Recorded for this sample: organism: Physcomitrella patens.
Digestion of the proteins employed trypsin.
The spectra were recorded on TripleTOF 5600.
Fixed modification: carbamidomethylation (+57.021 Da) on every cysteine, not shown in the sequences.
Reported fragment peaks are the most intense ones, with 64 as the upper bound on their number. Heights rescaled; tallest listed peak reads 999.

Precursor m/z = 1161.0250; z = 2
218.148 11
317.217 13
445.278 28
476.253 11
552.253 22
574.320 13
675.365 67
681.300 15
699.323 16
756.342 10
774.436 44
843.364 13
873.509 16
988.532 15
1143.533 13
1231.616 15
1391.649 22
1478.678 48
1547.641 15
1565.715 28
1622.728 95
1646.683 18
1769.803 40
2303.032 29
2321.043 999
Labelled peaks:
precursor 2321.043
y15 1622.728
y6 675.365
y13 1478.678
y7 774.436
y16 1769.803
y4 445.278
y14 1565.715
y12 1391.649
b5 552.253
b15 1646.683
y8 873.509
b6 699.323
y9 988.532
y11 1231.616
b6-H2O 681.300
y3 317.217
y5 574.320
b8 843.364
y2 218.148
b7 756.342
Likeliest peptide: VFSSMFGSSCNEDVVTEQVAK, very high
Precursor mass error: +0.1 ppm
Share of listed intensity explained: 96%
Cleavages seen: 14 of 20
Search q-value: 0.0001
Precursor neutral mass: 2320.035 Da
Order not fixed by the main ion series: V1-M5, N11-E12, A20-K21